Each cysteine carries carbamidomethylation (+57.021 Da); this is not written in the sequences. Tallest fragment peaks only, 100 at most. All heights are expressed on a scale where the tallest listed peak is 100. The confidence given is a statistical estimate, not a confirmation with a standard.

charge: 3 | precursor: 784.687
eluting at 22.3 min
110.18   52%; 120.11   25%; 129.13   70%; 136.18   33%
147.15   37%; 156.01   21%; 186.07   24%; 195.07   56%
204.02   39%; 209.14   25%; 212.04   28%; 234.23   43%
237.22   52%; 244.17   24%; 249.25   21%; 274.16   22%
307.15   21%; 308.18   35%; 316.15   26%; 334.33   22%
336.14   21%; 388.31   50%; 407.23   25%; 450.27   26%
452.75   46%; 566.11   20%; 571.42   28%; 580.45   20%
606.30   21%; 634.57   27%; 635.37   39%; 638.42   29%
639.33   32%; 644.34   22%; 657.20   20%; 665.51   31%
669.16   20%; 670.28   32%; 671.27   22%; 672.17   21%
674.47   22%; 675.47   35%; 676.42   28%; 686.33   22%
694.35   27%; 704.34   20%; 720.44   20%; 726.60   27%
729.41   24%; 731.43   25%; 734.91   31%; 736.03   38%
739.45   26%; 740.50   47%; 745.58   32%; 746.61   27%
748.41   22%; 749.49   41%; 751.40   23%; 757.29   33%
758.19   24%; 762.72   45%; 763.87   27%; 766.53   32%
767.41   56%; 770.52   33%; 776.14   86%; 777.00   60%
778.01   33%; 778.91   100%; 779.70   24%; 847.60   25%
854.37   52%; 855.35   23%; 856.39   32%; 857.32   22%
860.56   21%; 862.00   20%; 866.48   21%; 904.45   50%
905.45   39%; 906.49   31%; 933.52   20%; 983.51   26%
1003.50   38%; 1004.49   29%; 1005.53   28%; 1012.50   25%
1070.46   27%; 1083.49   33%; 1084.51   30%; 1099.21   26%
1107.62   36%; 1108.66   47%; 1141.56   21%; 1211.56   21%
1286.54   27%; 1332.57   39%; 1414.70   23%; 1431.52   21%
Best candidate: HGESGSMAVFHQTQGPSYSESK via the M+1 peak 90%
PTMs: none
Calculated mass: 2350.0284 Da
Share of listed intensity explained: 27%
Bond coverage: 13 of 21
Annotated peaks:
147.15 y1
234.23 y2
450.27 y4
854.37 y8
1083.49 y10
1211.56 y11
606.30 y11^2+
748.41 y13^2+
1107.62 y21^2+
195.07 b2
686.33 b7
757.29 b8
856.39 b9
1003.50 b10
749.49 b14^2+
580.45 b17^3+
736.03 b21^3+
129.13 y1-H2O
307.15 y5^2+ or b3-NH3
110.18 imm H
120.11 imm F
136.18 imm Y
855.35 y8 isotope
857.32 b9 isotope
1004.49 b10 isotope

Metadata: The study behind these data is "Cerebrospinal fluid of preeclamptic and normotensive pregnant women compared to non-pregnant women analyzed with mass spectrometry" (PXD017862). Sample from Homo sapiens. Peptides were produced with trypsin as the protease. Tandem mass spectra were obtained on Orbitrap Fusion Lumos by means of HCD fragmentation. Low-resolution MS/MS; allow 0.5 m/z on fragment masses.